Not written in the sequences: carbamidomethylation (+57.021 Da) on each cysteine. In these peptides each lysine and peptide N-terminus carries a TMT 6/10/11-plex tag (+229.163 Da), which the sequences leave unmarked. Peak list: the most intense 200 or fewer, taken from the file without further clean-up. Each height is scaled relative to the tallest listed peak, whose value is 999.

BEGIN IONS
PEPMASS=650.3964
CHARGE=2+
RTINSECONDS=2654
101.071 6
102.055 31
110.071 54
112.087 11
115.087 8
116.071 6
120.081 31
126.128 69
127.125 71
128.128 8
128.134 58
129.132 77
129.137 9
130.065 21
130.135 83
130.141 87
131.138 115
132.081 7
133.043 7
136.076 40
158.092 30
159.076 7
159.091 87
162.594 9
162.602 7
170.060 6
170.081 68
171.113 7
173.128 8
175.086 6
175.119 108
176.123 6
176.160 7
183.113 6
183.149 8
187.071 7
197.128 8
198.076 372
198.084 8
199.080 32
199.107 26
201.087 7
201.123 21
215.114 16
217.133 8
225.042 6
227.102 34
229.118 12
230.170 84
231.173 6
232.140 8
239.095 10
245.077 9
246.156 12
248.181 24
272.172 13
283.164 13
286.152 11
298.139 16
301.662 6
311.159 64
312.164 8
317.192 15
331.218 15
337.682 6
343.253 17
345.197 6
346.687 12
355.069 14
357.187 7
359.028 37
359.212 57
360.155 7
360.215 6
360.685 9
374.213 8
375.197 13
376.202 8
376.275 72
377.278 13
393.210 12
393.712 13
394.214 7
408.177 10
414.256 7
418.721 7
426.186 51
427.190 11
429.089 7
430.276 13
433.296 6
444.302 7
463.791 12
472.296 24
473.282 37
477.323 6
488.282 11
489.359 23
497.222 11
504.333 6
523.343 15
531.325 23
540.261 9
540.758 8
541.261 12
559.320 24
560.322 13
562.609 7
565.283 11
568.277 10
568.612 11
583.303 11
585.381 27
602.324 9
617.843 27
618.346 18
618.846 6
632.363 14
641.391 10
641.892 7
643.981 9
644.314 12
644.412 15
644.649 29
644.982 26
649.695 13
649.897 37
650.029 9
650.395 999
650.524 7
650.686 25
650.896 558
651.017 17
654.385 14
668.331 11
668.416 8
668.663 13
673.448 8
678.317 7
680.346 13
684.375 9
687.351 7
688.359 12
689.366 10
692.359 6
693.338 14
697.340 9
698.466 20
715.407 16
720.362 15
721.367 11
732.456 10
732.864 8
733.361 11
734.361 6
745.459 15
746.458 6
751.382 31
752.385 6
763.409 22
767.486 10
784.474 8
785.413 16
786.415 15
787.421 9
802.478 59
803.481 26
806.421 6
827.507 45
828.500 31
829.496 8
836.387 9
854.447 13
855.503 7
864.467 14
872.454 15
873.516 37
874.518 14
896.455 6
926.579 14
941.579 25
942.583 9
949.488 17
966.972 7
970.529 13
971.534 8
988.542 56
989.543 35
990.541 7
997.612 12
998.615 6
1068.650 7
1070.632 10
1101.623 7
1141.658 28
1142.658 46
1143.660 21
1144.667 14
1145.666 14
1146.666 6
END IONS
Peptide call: EILLEVAAGR
Chance of being right: 99%
Modified residues: only the fixed ones
Matched intensity: 50%
Order not fixed by the main ion series: none
Annotated peaks: {"102.055": "E immonium", "112.087": "R-NH3 immonium", "126.128": "tag reporter", "127.125": "tag reporter", "128.128": "tag reporter", "128.134": "tag reporter", "129.132": "tag reporter", "129.137": "tag reporter", "130.135": "tag reporter", "130.141": "tag reporter", "131.138": "tag reporter", "158.092": "y1-NH3", "175.119": "y1", "176.123": "y1 iso1", "215.114": "y2-NH3", "230.170": "cleaved tag", "231.173": "cleaved tag iso1", "232.140": "y2", "286.152": "y3-NH3", "301.662": "y6++", "331.218": "a1", "357.187": "y4-NH3", "359.212": "b1", "360.215": "b1 iso1", "374.213": "y4", "444.302": "a2", "472.296": "b2", "473.282": "y5", "585.381": "b3", "602.324": "y6", "641.391": "precursor-H2O++", "641.892": "precursor-H2O++ iso1", "650.395": "precursor++", "650.896": "precursor++ iso1", "698.466": "b4", "715.407": "y7", "827.507": "b5", "828.500": "y8", "926.579": "b6", "941.579": "y9", "942.583": "y9 iso1", "997.612": "b7", "998.615": "b7 iso1", "1068.650": "b8"}
Probable co-eluting peptide: EHSHPFDIAEAHTLDAVLDEPEALAER [z=5] - y3 375.197, y4 488.282, y5 559.320, b3 583.303, y6 688.359, b4 720.362, y7 785.413

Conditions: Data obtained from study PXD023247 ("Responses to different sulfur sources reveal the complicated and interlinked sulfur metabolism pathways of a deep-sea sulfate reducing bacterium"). Source species: Oceanidesulfovibrio marinus. Recorded for this sample: run type: fraction series; strain: CS1; material: cells. Cleavage enzyme: trypsin. Recorded with HCD fragmentation (instrument: Q Exactive Plus).